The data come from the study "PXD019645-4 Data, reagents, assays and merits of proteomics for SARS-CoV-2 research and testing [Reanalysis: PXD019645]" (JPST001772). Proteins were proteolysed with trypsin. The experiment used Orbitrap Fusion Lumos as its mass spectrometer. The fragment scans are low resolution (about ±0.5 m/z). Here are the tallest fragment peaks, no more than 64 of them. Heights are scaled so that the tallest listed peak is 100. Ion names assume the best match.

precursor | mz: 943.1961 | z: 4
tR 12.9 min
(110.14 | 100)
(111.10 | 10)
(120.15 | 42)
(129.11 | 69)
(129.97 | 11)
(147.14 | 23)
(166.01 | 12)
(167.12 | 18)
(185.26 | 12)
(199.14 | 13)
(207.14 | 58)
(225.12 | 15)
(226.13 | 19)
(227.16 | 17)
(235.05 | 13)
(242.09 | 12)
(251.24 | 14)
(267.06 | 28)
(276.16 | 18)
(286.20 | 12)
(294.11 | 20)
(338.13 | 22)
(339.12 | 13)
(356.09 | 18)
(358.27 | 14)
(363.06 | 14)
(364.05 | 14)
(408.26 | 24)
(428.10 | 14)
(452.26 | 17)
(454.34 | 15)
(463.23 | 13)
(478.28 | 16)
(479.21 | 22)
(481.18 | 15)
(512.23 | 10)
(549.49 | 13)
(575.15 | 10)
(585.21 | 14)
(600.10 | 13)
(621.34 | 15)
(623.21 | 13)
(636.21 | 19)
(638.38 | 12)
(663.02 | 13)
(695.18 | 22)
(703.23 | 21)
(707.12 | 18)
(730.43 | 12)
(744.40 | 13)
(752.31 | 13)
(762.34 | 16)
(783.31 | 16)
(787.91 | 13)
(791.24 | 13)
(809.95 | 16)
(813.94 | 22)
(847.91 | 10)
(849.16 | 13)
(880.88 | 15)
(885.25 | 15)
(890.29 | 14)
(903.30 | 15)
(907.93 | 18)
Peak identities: 110.14 [imm H], 129.11 [y1-H2O], 207.14 [a2], 120.15 [imm F], 408.26 [y3], 147.14 [y1], 695.18 [y6], 479.21 [y4], 294.11 [y2], 276.16 [y2-H2O], 707.12 [b6], 478.28 [b4], 363.06 [b3], 235.05 [b2]
Proposed sequence: SFKDNDFGILHETLPEEVGHLSFNSSSSSEANFK [0.90]
Mods: none; Theoretical neutral mass: 3768.7544 Da; Matched intensity: 38%; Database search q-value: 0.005; Residues whose order the peaks leave open: S1-F2, N5-D6, F7-S28, S29-E30